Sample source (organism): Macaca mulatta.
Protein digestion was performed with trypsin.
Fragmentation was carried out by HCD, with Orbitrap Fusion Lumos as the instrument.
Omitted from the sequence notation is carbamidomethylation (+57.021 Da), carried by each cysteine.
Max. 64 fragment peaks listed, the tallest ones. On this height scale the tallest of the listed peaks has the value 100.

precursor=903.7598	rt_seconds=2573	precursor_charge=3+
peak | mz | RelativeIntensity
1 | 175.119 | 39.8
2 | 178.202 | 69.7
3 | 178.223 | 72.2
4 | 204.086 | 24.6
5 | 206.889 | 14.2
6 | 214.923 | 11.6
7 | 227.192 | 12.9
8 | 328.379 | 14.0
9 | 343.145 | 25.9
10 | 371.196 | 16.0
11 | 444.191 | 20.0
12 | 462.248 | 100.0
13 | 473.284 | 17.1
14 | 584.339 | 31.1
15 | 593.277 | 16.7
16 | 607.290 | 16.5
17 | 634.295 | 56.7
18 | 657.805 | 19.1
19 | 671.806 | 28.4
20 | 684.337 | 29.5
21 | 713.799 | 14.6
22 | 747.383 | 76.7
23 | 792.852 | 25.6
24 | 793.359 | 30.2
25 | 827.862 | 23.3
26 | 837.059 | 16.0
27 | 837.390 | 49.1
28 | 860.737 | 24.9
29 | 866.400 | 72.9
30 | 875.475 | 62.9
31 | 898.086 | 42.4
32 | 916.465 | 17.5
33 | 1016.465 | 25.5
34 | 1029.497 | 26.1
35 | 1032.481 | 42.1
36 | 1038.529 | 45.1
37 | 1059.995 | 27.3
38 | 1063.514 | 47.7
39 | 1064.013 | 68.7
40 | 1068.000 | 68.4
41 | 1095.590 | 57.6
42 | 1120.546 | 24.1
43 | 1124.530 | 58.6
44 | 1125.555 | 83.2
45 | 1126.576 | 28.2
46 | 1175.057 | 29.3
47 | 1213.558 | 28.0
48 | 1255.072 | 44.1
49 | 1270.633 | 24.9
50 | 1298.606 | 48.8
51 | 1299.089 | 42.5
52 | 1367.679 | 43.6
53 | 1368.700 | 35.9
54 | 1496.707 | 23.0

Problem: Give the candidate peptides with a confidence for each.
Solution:
1. ISCTIANRCHEGGQSYKIGDTWR [99%]

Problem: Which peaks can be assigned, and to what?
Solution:
175.119	y1
343.145	b3-H2O
444.191	b4-H2O
462.248	y3
607.290	b10^2+
634.295	y5
671.806	b11^2+
684.337	y12^2+
747.383	y6
792.852	b14^2+
793.359	b14^2+ iso1
827.862	b15-NH3^2+
837.059	y21^3+
875.475	y7
898.086	parent-NH3^3+
916.465	b8
1029.497	b18-H2O^2+
1032.481	y17^2+
1038.529	y8
1068.000	y18^2+
1124.530	b20^2+
1125.555	y9
1175.057	b21^2+
1213.558	b10
1255.072	y21^2+
1298.606	y22^2+
1367.679	y12
1496.707	y13